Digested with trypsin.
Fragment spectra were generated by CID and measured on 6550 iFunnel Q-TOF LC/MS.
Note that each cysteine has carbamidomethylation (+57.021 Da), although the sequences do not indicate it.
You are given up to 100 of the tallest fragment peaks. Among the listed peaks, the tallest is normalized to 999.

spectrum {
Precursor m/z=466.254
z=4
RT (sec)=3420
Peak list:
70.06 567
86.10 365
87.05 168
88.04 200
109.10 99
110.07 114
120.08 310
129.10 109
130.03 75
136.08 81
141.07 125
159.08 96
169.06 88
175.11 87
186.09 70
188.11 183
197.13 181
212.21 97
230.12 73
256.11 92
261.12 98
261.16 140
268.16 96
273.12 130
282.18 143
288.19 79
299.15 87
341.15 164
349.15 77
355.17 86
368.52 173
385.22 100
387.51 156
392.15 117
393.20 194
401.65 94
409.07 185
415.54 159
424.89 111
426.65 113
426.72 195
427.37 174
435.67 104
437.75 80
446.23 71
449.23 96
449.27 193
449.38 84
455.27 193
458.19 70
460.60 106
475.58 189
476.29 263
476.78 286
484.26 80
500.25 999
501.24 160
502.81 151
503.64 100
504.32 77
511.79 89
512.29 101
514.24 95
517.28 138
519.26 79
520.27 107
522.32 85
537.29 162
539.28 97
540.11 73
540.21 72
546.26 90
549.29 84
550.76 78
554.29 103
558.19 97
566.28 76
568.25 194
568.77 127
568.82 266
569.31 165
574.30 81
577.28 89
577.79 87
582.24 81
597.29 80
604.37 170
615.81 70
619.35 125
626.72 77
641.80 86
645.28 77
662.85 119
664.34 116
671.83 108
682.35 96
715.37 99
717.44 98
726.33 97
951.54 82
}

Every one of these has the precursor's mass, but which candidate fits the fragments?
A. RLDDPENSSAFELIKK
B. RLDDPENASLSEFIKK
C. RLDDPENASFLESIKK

Answer: C (RLDDPENASFLESIKK). Matched b and y ions: 7 for A, 9 for B and 11 for C.

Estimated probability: 0.90
Fragment annotation: 604.37 -> y_5, 717.44 -> y_6 +L, 951.54 -> y_8 +SF, 476.29 -> y_8^2, 511.79 -> y_9^2 +A, 568.82 -> y_10^2 +N, 385.22 -> b_3 +RLD, 500.25 -> b_4 +D, 597.29 -> b_5 +P, 299.15 -> b_5^2, 726.33 -> b_6 +E, 129.10 -> y_1-H2O, 70.06 -> P immonium, 86.10 -> L/I immonium, 88.04 -> D immonium, 120.08 -> F immonium, 512.29 -> y_9^2 13C